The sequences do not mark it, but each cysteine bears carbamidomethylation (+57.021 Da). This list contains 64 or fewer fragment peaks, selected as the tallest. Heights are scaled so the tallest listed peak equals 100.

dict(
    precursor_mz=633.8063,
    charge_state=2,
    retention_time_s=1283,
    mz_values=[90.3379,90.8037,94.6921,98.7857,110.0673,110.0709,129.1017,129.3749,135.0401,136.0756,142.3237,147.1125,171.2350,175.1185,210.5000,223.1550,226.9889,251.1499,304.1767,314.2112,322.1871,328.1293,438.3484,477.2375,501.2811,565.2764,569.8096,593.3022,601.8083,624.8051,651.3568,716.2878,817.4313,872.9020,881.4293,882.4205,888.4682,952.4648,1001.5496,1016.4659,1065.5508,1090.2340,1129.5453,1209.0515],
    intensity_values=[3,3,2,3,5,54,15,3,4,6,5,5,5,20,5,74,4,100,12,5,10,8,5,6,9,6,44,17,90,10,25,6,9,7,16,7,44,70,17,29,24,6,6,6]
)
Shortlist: {"HLAM(ox)M(ox)PHLER": "99%"}
Monoisotopic mass: 1265.6009 Da; Error: -2.2 ppm; Bond coverage: 5 of 9; Protein: Phosphoribosylformylglycinamidine synthase (purL, A0A2G8IAN7); Taxon: Prevotella intermedia; Precursor neutral mass: 1265.598 Da; Residues whose order the peaks leave open: P6-E9
Fragment matches:
y1: 175.1185
y5: 651.3568
y8: 1016.4659
y9: 1129.5453
y9(2+): 565.2764
b2: 251.1499
b3: 322.1871
y7-CH4SO: 881.4293
y8-CH4SO: 952.4648
y9-CH4SO: 1065.5508
b3-H2O: 304.1767
a2: 223.1550
prec-CH4SO(2+): 601.8083
prec-H2O(2+): 624.8051
immonium H: 110.0709

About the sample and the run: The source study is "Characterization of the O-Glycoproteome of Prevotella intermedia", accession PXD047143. The sample was sourced from Prevotella intermedia ATCC 25611 = DSM 20706. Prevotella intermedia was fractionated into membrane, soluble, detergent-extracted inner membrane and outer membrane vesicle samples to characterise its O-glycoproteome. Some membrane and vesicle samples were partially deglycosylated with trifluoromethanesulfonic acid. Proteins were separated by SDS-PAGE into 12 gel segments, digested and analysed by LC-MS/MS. Conditions of this sample: strain: ATCC 25611. Peptides were produced with trypsin as the protease. Mass spectrometer: Orbitrap Fusion Lumos.